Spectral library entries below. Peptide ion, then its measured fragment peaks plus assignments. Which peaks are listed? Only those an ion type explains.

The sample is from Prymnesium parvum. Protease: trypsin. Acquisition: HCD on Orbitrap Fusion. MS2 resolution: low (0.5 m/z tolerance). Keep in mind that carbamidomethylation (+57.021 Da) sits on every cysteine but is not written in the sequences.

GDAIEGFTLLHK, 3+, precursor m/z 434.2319
120.11 999 immonium F
129.15 345 y1-H2O
145.11 269 a2
147.13 420 y1
173.13 635 b2
199.15 309 y3²⁺
266.14 257 y2-H2O
284.18 521 y2
397.33 290 y3
510.30 188 y4
611.40 237 y5
815.38 171 y7
944.57 231 y8
Chance of being right: 0.99

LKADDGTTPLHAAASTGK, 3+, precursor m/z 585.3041
147.18 421 y1
187.06 250 y2-NH3
204.11 722 y2
242.22 820 b2
371.81 484 y8²⁺
507.10 289 b10²⁺
543.42 250 b5
605.30 539 y7
664.30 293 y14²⁺
742.25 681 y8
757.31 999 y16²⁺
899.33 270 b9
952.67 348 y10
Chance of being right: 0.99

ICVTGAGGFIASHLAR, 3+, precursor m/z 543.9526
157.15 299 y1-H2O
175.16 169 y1
246.12 326 y2 or a2
274.16 846 b2
359.24 155 y3
496.34 189 y4
514.77 156 y10²⁺
578.85 193 y12²⁺
583.37 495 y5
629.33 403 y13²⁺
654.40 999 y6
767.51 529 y7
914.60 235 y8
971.59 181 y9
1028.60 570 y10
1156.67 358 y12
1257.66 208 y13
Chance of being right: 0.99

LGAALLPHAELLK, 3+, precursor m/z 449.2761
129.14 350 y1-H2O
143.11 249 a2
147.15 300 y1
153.14 265 b2-H2O
157.13 282 b4²⁺
171.08 392 b2
242.14 281 b3
260.09 196 y2
285.18 229 a4
313.13 224 b4
404.30 259 y7²⁺
555.38 903 y5-H2O
556.31 353 y5-H2O 13C
573.28 324 y5
710.32 191 y6
807.58 999 y7
Chance of being right: 0.99

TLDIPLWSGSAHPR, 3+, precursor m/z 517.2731
159.13 467 immonium W
175.06 166 y1
187.19 999 a2
215.07 332 b2
254.24 321 y2-H2O
272.11 141 y2
330.12 374 b3
545.43 148 y10-H2O²⁺
554.51 243 y10²⁺
624.33 131 y6
625.33 284 a6
711.41 302 y7
897.40 249 y8
898.39 174 y8 13C
Chance of being right: 0.99

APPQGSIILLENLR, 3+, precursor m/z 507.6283
141.18 178 a2
169.11 105 b2
175.10 163 y1
271.23 108 y2-NH3
402.32 208 y3
531.32 678 y4
532.22 304 y4 13C
538.36 122 b6
644.43 999 y5
651.30 369 b7
757.53 436 y6
764.49 270 b8
Chance of being right: 0.99